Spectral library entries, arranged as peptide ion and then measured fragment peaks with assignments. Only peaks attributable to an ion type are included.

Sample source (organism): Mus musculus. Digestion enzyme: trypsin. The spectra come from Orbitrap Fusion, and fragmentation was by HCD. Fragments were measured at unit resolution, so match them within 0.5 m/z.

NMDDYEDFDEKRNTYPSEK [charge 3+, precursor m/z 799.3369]
(130.1 | 16) y1-NH3; (136.1 | 17) immonium Y; (218.1 | 46) a2; (246.1 | 24) b2; (344.1 | 6) b3-NH3; (345.2 | 8) y3-H2O
(361.1 | 11) b3; (460.2 | 24) y4; (461.3 | 9) y4 13C; (626.4 | 12) y10++; (757.4 | 23) y12++; (815.2 | 24) y13++
(870.7 | 20) y14-H2O++ or y14-NH3++; (879.4 | 35) y14++; (961.0 | 23) y15++; (1018.6 | 41) y16++; (1067.2 | 27) y17-H2O++; (1076.1 | 100) y17++
(1141.6 | 8) y18++; (1251.7 | 5) y10
Est. probability: 0.99